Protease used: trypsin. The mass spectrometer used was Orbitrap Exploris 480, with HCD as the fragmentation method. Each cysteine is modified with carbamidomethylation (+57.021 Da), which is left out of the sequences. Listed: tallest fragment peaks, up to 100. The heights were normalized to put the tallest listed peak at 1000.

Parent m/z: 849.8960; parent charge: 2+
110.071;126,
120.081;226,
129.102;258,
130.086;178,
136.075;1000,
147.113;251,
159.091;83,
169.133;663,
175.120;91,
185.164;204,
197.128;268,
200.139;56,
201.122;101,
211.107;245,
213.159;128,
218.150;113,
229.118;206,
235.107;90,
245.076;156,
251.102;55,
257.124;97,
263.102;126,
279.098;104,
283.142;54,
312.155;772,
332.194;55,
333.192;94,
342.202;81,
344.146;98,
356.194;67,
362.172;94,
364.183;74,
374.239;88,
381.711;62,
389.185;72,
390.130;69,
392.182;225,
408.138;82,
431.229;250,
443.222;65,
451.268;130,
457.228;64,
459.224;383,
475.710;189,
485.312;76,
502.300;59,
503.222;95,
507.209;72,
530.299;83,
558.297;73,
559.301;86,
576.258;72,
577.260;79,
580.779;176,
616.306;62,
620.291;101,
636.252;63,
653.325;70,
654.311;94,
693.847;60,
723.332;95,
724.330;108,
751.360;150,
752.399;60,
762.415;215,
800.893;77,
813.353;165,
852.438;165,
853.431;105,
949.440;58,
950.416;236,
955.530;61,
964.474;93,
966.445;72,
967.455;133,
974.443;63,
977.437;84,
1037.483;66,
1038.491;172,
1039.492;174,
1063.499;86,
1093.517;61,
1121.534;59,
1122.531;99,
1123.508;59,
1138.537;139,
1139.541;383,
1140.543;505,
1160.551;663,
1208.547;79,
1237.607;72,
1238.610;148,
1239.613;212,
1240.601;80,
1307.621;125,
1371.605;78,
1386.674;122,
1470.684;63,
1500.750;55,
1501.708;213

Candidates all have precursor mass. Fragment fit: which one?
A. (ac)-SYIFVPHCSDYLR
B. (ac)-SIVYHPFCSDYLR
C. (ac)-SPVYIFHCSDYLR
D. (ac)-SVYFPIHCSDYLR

Option: D; peptide: (ac)-SVYFPIHCSDYLR. b and y ions matched to peaks: 6 for A, 5 for B, 6 for C and 14 for D.

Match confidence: 99%
Fragment annotation:
110.071	imm. H
120.081	imm. F
136.075	imm. Y
175.120	y1
201.122	a2
211.107	b2-H2O
229.118	b2
364.183	a3
392.182	b3
451.268	y3
475.710	y7^2
580.779	y9^2
653.325	y5
654.311	y10^2
813.353	y6
950.416	y7
1063.499	y8
1160.551	y9
1307.621	y10
1470.684	y11
Another precursor seems to contribute: LVEYDIDEVVYDEDSPYQNIK, 3+, precursor 849.40. Ions: y1 147.113, b2 213.159, b3 342.202, y3 374.239, y4 502.300, b5 620.291, y6 762.415, y8 964.474, y9 1093.517, y10 1208.547, y11 1371.605